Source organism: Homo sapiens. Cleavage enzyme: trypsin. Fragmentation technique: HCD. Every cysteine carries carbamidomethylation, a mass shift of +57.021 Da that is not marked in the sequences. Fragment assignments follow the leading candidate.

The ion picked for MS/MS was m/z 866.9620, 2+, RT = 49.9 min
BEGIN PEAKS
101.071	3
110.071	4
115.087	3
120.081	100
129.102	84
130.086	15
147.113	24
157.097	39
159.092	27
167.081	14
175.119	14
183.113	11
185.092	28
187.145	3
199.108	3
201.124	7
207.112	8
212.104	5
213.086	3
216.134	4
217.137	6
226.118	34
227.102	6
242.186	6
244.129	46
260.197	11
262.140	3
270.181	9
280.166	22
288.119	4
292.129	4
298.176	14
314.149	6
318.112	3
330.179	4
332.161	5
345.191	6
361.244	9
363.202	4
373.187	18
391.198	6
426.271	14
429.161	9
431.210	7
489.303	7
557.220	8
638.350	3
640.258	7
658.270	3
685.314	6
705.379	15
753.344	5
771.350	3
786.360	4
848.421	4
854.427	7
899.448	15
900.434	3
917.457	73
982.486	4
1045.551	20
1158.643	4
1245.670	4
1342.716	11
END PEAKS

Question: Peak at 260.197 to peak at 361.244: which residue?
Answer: The distance between the peaks is 101.047, which fits the residue mass of threonine (T), 101.048.

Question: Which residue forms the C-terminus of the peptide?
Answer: K, that is, lysine.

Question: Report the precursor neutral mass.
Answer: From (m/z − 1.00728) × 2 we get 1731.909 Da.

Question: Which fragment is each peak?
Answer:
y1 +K 147.113
y2 +L 260.197
y3 +T 361.244
y4 +Q 489.303
y6 +TD 705.379
y8 +PD 917.457
y9 +K 1045.551
y10 +I 1158.643
y11 +S 1245.670
y12 +P 1342.716
b1 +(carb)-L 157.097
b2 +S 244.129
b3 +F 391.198
y1-NH3 130.086
y2-H2O 242.186
y8-H2O 899.448
y8-NH3 900.434
b2-H2O 226.118
b3-H2O 373.187
a1 129.102
a2 216.134
a3 363.202
internal PS-H2O 167.081
internal SI-H2O 183.113
internal PS 185.092
internal SI 201.124
internal PD 213.086
internal PSI-H2O 280.166
internal PSI 298.176
internal SFP-H2O 314.149
internal SFP 332.161
internal PSIK 426.271
internal PDTD 429.161
internal PDTDQ 557.220
internal PSIKPD 638.350
internal PDTDQT 658.270
immonium Q 101.071
immonium F 120.081

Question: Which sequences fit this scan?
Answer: (carb)-LSFPSIKPDTDQTLK
Assignment confidence: 0.99

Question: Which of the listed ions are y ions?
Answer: y1, y2, y3, y4, y6, y8, y9, y10, y11 and y12.

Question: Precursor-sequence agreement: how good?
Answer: Theory gives m/z 866.9594; the error is then +3.0 ppm.

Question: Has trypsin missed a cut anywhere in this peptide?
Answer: It has none.

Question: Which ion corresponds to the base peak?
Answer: m/z 120.081, ion immonium F, the immonium ion of phenylalanine.